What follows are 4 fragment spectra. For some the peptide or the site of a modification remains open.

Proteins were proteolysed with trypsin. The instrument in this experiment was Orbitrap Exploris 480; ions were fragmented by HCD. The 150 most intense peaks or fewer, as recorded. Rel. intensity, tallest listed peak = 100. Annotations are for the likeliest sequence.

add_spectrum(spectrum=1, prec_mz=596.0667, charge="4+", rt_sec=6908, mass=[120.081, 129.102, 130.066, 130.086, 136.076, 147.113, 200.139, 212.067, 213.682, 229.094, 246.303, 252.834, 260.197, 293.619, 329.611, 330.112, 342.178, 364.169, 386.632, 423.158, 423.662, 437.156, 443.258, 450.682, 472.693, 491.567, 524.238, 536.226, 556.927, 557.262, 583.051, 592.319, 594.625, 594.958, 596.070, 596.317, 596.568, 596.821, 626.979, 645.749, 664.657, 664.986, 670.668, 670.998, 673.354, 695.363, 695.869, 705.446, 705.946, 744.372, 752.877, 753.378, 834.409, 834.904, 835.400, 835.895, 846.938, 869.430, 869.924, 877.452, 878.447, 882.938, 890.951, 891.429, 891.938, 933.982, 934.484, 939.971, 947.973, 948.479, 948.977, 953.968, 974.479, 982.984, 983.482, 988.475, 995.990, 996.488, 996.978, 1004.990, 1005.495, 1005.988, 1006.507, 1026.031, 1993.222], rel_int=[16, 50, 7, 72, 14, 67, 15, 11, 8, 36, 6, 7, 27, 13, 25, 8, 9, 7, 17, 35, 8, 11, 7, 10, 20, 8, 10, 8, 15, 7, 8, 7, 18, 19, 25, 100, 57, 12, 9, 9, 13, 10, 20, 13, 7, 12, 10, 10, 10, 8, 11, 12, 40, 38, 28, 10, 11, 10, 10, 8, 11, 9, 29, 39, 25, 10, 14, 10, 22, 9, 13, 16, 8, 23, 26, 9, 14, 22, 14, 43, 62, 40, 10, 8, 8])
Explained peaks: y1 at 147.113 | y2 at 260.197 | y12++ at 705.446 | b2 at 229.094 | b3 at 342.178 | b15++ at 891.429 | b16++ at 947.973 | b17++ at 1004.990 | y1-H2O at 129.102 | y1-NH3 at 130.086 | b2-NH3 at 212.067 | b17-H2O++ at 995.990 | b17-NH3++ at 996.488 | parent++++ at 596.070 | Y immonium at 136.076 | y12++ isotope at 705.946 | b15++ isotope at 891.938 | b16++ isotope at 948.479 | b16++ 2nd isotope at 948.977 | b17++ isotope at 1005.495 | b17++ 2nd isotope at 1005.988
Top candidate: NNIYDNTVVLNRDVLLNILK with a calcium ion in place of two protons (+37.947 Da); the site is not settled 0.40; else something else 0.60

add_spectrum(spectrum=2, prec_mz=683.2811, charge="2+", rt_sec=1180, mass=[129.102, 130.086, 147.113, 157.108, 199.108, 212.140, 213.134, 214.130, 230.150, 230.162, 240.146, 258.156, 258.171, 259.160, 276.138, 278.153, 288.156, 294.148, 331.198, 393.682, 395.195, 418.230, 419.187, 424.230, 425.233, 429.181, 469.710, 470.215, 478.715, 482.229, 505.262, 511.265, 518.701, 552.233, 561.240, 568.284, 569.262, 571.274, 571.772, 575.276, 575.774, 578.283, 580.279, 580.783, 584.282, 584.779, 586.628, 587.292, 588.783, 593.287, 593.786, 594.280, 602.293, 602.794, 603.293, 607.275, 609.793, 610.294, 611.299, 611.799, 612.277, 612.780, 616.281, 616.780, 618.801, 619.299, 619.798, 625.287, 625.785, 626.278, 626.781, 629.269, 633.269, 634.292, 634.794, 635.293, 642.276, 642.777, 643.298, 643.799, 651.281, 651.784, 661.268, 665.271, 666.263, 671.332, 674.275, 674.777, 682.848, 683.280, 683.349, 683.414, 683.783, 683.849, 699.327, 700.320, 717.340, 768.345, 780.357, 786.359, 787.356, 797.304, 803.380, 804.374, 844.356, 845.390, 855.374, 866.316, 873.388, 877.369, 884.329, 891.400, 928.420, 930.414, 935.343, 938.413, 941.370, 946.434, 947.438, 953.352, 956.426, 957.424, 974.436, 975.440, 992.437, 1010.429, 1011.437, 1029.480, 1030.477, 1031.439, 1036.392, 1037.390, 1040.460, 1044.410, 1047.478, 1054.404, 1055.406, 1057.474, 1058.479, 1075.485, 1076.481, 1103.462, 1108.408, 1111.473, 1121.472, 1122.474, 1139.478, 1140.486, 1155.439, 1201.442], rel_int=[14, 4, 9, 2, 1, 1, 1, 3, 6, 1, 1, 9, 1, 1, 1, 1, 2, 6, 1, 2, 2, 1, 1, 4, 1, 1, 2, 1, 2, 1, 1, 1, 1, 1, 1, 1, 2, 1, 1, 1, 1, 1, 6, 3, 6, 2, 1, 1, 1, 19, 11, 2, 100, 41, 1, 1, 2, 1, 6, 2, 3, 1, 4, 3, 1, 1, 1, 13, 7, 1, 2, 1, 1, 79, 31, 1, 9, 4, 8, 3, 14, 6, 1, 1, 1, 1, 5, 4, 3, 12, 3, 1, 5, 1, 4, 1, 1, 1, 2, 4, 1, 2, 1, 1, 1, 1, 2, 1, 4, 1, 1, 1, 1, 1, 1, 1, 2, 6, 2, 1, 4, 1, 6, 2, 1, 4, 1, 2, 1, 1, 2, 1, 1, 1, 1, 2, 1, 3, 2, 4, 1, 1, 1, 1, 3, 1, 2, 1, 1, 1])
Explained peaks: y1 at 147.113 | y2 at 294.148 | y3 at 395.195 | y4 at 482.229 | y5 at 569.262 | y8 at 844.356 | y10 at 1108.408 | b2 at 258.156 | b6 at 666.263 | b7 at 797.304 | b8 at 884.329 | y1-H2O at 129.102 | y1-NH3 at 130.086 | y2-CH4SO at 230.150 | y2-H2O at 276.138 | y3-CH4SO at 331.198 | y4-CH4SO at 418.230 | y5-CH4SO at 505.262 | y5-NH3 at 552.233 | y8-CH4SO at 780.357 | y10-H3PO4 at 1010.429 | y10-CH4SO at 1044.410 | y11-H3PO4 at 1111.473 | b2-H2O at 240.146 | b4-H3PO4 at 424.230 | b5-H3PO4 at 511.265 | b6-H3PO4 at 568.284 | b7-H3PO4 at 699.327 | b8-H3PO4 at 786.359 | b8-H2O at 866.316 | b8-H3PO4++ at 393.682 | b9-H3PO4 at 873.388 | b9-H2O at 953.352 | b10-H3PO4 at 974.436 | b10-H2O at 1054.404 | b11-H3PO4 at 1121.472 | b11-H2O at 1201.442 | b11-H3PO4++ at 561.240 | a2 at 230.162 | parent-H3PO4++ at 634.292 | parent-CH4SO++ at 651.281 | parent-H2O++ at 674.275 | parent++ at 683.280 | b2 isotope at 259.160 | b4-H3PO4 isotope at 425.233 | parent-H3PO4++ isotope at 634.794 | parent-H3PO4++ 2nd isotope at 635.293 | parent-CH4SO++ isotope at 651.784 | parent-H2O++ isotope at 674.777 | parent++ isotope at 683.783 | b8-H3PO4 isotope at 787.356 | b10-H3PO4 isotope at 975.440 | y10-H3PO4 isotope at 1011.437 | b10-H2O isotope at 1055.406 | b11-H3PO4 isotope at 1122.474
Top candidate: RTPS[Phospho]SGMSSTM[Oxidation]K 0.95
Monoisotopic mass: 1364.5466 Da
Explained intensity: 44%
Bond coverage: 8 of 11

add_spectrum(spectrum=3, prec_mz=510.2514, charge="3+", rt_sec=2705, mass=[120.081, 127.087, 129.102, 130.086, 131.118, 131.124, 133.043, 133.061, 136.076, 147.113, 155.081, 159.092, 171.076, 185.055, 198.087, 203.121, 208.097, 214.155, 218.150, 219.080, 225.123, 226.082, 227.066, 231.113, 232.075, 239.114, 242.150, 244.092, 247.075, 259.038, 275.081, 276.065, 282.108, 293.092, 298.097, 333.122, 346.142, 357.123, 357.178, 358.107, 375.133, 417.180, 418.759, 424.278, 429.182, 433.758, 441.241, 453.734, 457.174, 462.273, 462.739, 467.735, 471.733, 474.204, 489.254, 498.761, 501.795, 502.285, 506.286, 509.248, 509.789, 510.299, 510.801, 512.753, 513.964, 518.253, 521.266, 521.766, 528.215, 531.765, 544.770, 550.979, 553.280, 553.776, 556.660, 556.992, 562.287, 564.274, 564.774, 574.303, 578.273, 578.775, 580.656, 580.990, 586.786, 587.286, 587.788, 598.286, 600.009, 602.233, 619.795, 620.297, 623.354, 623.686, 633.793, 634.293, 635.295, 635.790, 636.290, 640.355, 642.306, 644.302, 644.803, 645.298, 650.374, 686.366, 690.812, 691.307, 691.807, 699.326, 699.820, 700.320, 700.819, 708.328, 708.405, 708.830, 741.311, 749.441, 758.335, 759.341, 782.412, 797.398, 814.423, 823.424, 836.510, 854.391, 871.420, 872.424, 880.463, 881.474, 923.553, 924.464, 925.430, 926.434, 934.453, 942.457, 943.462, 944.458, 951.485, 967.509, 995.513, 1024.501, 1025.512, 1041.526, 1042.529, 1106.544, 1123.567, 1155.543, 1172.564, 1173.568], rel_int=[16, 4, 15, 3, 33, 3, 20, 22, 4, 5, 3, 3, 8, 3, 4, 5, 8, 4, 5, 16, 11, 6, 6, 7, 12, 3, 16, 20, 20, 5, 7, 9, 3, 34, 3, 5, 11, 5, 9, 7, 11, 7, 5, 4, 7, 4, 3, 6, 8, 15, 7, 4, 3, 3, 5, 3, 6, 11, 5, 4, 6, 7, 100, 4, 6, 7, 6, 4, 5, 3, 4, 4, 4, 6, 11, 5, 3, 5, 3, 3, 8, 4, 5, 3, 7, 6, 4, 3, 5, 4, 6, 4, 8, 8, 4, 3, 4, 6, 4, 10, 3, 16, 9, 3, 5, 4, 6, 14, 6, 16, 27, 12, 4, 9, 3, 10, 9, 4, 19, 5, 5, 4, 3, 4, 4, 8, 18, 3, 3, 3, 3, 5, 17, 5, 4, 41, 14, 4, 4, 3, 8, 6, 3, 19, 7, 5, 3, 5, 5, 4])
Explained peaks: y1 at 133.061 | y2 at 293.092 | y5 at 602.233 | y6 at 758.335 | y7 at 871.420 | y8 at 942.457 | y8++ at 471.733 | y9 at 1041.526 | y9++ at 521.266 | y10 at 1172.564 | y10++ at 586.786 | y11++ at 644.302 | y12++ at 708.328 | b2 at 242.150 | b3 at 357.178 | y2-H2O at 275.081 | y2-NH3 at 276.065 | y6-NH3 at 741.311 | y7-NH3 at 854.391 | y8-NH3 at 925.430 | y9-NH3 at 1024.501 | y9-NH3++ at 512.753 | y10-NH3 at 1155.543 | y10-NH3++ at 578.273 | y11-H2O++ at 635.295 | y11-NH3++ at 635.790 | y12-H2O++ at 699.326 | y12-NH3++ at 699.820 | b2-NH3 at 225.123 | b10-H2O++ at 574.303 | a2 at 214.155 | DM-CO internal at 219.080 | AC[Carbamidomethyl] internal at 232.075 | HT internal at 239.114 | QD internal at 244.092 | DM internal at 247.075 | TAC[Carbamidomethyl] internal at 333.122 | DMV internal at 346.142 | QDM internal at 375.133 | DMVA internal at 417.180 | QDMV internal at 474.204 | C(cam) immonium at 133.043 | y9++ isotope at 521.766 | y10-NH3++ isotope at 578.775 | y10++ isotope at 587.286 | y10++ 2nd isotope at 587.788 | y11-NH3++ isotope at 636.290 | y11++ isotope at 644.803 | y12-NH3++ isotope at 700.320 | y12-NH3++ 2nd isotope at 700.819 | y12++ isotope at 708.830 | y6 isotope at 759.341 | y7 isotope at 872.424 | y8-NH3 isotope at 926.434 | y8 isotope at 943.462 | y8 2nd isotope at 944.458 | y9-NH3 isotope at 1025.512 | y9 isotope at 1042.529 | y10 isotope at 1173.568
Top candidate: IQDMVAIRHTAC[Carbamidomethyl]N 0.99
Monoisotopic mass: 1527.7286 Da
Explained intensity: 50%
Bond coverage: 10 of 12

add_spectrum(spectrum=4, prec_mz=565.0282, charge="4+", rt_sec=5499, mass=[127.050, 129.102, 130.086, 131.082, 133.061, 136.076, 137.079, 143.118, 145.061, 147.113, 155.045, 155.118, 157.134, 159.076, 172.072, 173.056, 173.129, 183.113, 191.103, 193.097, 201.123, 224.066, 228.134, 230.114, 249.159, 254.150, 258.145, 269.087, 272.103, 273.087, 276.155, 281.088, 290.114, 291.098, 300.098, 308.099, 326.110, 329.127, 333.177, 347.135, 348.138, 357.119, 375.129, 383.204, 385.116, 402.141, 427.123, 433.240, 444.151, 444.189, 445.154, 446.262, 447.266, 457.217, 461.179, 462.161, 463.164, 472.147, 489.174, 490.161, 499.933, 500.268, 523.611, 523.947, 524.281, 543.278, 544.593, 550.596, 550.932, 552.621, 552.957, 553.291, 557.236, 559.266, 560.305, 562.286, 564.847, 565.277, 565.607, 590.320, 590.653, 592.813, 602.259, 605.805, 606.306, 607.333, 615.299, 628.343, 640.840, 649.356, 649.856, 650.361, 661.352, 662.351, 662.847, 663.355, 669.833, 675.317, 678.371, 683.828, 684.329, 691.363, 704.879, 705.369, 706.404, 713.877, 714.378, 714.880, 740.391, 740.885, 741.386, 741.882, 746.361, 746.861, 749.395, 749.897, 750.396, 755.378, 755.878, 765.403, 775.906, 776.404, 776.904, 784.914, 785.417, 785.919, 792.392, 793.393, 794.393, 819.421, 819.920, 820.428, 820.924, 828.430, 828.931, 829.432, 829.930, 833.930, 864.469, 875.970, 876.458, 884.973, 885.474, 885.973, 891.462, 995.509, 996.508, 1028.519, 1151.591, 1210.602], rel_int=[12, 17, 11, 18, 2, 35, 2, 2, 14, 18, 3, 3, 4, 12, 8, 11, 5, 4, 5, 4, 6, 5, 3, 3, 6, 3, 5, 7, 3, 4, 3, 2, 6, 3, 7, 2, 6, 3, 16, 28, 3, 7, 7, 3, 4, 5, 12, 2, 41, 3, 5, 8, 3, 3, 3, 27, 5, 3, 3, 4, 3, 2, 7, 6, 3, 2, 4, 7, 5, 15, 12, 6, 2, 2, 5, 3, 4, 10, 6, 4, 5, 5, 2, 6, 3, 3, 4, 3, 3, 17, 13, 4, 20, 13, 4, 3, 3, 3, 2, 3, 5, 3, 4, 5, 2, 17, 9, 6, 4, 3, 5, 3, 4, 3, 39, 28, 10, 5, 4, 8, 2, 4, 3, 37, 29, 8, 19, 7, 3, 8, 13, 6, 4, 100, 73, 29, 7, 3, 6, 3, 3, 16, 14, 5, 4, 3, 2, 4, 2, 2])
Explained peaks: y1 at 147.113 | y2 at 276.155 | y3 at 333.177 | y4 at 446.262 | y5 at 560.305 | y6 at 661.352 | y7 at 792.392 | y8 at 891.462 | y9 at 1028.519 | y10++ at 592.813 | y11++ at 649.356 | y11+++ at 433.240 | y12++ at 713.877 | y13++ at 749.395 | y13+++ at 499.933 | y14++ at 784.914 | y14+++ at 523.611 | y15++ at 828.430 | y15+++ at 552.621 | y16++ at 884.973 | y16+++ at 590.320 | b2 at 155.045 | b3 at 269.087 | b4 at 326.110 | b5 at 489.174 | b6 at 602.259 | b12++ at 615.299 | b13++ at 683.828 | y1-H2O at 129.102 | y1-NH3 at 130.086 | y2-H2O at 258.145 | y5-NH3 at 543.278 | y11-NH3++ at 640.840 | y12-H2O++ at 704.879 | y12-NH3++ at 705.369 | y13-H2O++ at 740.391 | y14-H2O++ at 775.906 | y14-NH3++ at 776.404 | y15-H2O++ at 819.421 | y15-NH3++ at 819.920 | y16-H2O++ at 875.970 | y16-NH3++ at 876.458 | b4-H2O at 308.099 | b5-NH3 at 472.147 | b13-NH3++ at 675.317 | a2 at 127.050 | a5 at 461.179 | SA-CO internal at 131.082 | SA internal at 159.076 | GN internal at 172.072 | IS-CO internal at 173.129 | IS-H2O internal at 183.113 | IS internal at 201.123 | NL internal at 228.134 | SAA internal at 230.114 | Y immonium at 136.076 | Y immonium isotope at 137.079 | y4 isotope at 447.266 | y13+++ isotope at 500.268 | y14+++ isotope at 523.947 | y14+++ 2nd isotope at 524.281 | y15+++ isotope at 552.957 | y15+++ 2nd isotope at 553.291 | y16+++ isotope at 590.653 | y11++ isotope at 649.856 | y11++ 2nd isotope at 650.361 | y6 isotope at 662.351 | y6 2nd isotope at 663.355 | y12++ isotope at 714.378 | y12++ 2nd isotope at 714.880 | y13++ isotope at 749.897 | y13++ 2nd isotope at 750.396 | y14-NH3++ isotope at 776.904 | y14++ isotope at 785.417 | y14++ 2nd isotope at 785.919 | y7 isotope at 793.393 | y7 2nd isotope at 794.393 | y15-NH3++ isotope at 820.428 | y15-NH3++ 2nd isotope at 820.924 | y15++ isotope at 828.931 | y15++ 2nd isotope at 829.432 | y15++ 3rd isotope at 829.930 | y16++ isotope at 885.474 | y16++ 2nd isotope at 885.973
Top candidate: D[Dehydrated]GNGYISAAELRHVMTNLGEK 0.75; else something else 0.25